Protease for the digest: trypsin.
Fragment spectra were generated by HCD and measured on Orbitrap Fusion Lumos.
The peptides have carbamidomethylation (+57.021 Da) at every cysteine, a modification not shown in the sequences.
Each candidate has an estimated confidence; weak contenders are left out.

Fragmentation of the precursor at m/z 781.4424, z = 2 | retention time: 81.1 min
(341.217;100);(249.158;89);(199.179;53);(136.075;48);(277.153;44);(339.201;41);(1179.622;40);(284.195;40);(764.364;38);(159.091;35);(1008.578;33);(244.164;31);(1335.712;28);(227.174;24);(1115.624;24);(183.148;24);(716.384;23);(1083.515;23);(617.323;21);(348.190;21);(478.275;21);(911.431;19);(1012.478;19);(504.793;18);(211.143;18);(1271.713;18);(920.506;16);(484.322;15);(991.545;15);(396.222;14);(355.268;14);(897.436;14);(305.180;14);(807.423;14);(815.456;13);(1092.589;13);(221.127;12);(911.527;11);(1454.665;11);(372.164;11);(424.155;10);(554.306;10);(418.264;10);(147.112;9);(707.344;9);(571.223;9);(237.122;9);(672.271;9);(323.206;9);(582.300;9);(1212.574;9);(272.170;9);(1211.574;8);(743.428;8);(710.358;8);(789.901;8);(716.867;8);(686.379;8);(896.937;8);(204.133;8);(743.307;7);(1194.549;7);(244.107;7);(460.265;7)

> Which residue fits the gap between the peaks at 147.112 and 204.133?
The gap comes to 57.021. The residue that fits is glycine (G), residue mass 57.021.

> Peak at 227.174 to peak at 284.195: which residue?
The spacing comes out at 57.021. That corresponds to glycine (G), residue mass 57.021.

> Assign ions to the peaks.
199.179 a2, 1179.622 y11, 284.195 b3, 1335.712 y13, 227.174 b2, 1115.624 y11-CH4SO, 716.384 y14-NH3^2, 1271.713 y13-CH4SO, 920.506 y8, 991.545 y9, 305.180 y3, 807.423 y7, 1092.589 y10, 418.264 y4, 147.112 y1, 743.428 y7-CH4SO, 204.133 y2

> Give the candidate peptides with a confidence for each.
LIGVSTALEM[Oxidation]ILTGK
Assignment confidence: confident, 99%

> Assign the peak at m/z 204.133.
m/z 204.133, ion y2, the last 2 residues (GK), charge 1+.

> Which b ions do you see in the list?
b2 and b3.